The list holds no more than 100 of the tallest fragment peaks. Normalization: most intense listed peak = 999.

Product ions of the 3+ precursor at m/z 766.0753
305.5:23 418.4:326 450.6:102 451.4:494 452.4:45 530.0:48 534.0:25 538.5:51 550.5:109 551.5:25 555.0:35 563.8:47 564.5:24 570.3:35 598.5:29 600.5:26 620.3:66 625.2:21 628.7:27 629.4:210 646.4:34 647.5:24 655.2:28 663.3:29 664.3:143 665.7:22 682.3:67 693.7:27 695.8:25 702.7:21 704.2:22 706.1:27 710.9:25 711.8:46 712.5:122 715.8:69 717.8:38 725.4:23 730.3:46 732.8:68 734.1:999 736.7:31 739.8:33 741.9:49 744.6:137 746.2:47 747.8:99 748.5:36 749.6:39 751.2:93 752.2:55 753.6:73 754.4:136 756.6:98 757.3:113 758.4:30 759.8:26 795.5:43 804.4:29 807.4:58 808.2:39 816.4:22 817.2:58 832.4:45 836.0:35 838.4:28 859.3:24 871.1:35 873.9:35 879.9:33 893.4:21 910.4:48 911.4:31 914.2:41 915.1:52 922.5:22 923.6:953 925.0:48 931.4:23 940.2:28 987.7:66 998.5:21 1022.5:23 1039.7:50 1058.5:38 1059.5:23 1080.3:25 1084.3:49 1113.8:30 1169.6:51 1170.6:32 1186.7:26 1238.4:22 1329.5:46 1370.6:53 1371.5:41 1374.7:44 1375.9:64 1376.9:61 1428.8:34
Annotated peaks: 451.4 = y1, 550.5 = y2, 664.3 = y3, 795.5 = y4, 1039.7 = y6, 940.2 = y15 2+, 418.4 = b1, 987.7 = b7, 1186.7 = b9, 629.4 = b10 2+, 751.2 = b12 2+, 923.6 = b15 2+, 452.4 = y1 13C, 551.5 = y2 13C
Peptide: [+304.2071]-IPGTDAQAQAEDMNVK[+304.2071]
Conf.: almost certain, 99%
Elemental formula: C85[13C]14H164N22[15N]4O33S; Matched intensity: 36%; Bonds covered: 8 of 15; Source protein: Mitotic deacetylase-associated SANT domain protein (MIDEAS, Q6PJG2); Protein positions: 575-590; Measured neutral mass: 2295.204 Da; Stretches of unproven order: P2-Q7, A8-Q9, E11-D12

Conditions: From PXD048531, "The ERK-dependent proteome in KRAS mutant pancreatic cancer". Organism of origin: Homo sapiens. Conditions of this sample: material: cultured cells; health: pancreatic ductal adenocarcinoma (KRAS mutant); extract: total peptides (global proteome); multiplexed conditions: SCH772984 1 uM vs vehicle (DMSO), 1 h and 24 h; fraction: 16. Protein digestion was performed with trypsin. Instrument used: Orbitrap Fusion Lumos. Fragmentation used: CID. MS2 resolution: low (0.5 m/z tolerance).